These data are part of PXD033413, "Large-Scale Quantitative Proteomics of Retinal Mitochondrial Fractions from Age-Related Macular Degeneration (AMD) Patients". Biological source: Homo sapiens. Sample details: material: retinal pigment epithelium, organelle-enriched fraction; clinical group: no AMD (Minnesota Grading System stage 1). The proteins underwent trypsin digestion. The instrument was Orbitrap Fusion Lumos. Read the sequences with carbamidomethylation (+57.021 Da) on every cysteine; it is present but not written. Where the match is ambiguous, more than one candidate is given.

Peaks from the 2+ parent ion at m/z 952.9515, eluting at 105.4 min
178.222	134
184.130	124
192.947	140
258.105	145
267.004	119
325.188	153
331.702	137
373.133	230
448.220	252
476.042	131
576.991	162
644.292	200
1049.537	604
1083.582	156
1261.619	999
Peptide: ASDEQIPDPWSQYLQK (low)
Observed mass: 1903.888 Da
Peak assignments:
1049.537: y(8)+
1261.619: y(10)+
644.292: b(6)+
373.133: int. DEQ